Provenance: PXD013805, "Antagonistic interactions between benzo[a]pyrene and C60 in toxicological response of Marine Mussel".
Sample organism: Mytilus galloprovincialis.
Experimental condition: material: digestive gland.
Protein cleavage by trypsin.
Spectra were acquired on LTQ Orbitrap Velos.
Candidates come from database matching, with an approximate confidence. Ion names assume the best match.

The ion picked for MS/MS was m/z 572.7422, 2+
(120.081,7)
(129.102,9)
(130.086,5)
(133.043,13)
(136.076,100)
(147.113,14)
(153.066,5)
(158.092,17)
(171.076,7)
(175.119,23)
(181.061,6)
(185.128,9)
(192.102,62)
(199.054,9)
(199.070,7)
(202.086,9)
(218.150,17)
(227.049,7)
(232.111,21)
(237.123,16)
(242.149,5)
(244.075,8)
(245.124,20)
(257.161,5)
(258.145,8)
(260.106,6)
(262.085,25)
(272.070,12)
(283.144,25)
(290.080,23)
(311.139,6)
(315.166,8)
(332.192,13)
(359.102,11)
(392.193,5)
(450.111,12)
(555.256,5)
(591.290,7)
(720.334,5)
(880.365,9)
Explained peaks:
147.113: y1
218.150: y2
332.192: y3
591.290: y5
720.334: y6
880.365: y7
129.102: y1-H2O
130.086: y1-NH3
315.166: y3-NH3
237.123: a2
450.111: int(C(cam)EC(cam))
133.043: Imm-C(cam)
136.076: Imm-Y
Likeliest peptide: YTC(cam)EC(cam)VNAK [confident]
Mods: carbamidomethylation on C3 and carbamidomethylation on C5; Elemental formula: C46H73N13O17S2; Monoisotopic mass: 1143.4689 Da; Bond coverage: 6 of 8; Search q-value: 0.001; Source protein: Uncharacterized protein (MGAL_10B087221, A0A8B6CZF3); Organism: Mytilus galloprovincialis; Neutral mass: 1143.470 Da